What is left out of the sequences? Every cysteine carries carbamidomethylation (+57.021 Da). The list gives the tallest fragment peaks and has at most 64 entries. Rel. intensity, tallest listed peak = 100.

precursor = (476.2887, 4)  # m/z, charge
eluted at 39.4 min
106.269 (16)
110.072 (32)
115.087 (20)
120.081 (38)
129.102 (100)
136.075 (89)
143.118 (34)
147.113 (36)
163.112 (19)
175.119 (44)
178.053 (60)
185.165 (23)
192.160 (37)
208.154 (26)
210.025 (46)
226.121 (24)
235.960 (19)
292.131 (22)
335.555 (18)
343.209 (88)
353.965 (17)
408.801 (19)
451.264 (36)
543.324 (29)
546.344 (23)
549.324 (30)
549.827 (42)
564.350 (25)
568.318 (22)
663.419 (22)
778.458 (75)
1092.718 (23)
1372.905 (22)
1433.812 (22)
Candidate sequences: {"VIHTLVYAVKPLPQPAR": "85%"}
Modifications: none
Calculated mass: 1901.1251 Da
Mass error: +0.3 ppm
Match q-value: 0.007
Measured neutral mass: 1901.126 Da
Stretches of unproven order: V1-T4, Y7-K10, P11-L12, P13-Q14, P15-A16
Interpreted peaks: 136.075 imm Y, 343.209 y3, 778.458 y7, 175.119 y1, 451.264 b4, 110.072 imm H, 564.350 b5, 185.165 a2, 546.344 b5-H2O, 663.419 b6, 568.318 y5

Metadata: Enzyme: trypsin. Instrument = Q Exactive; fragmentation = HCD.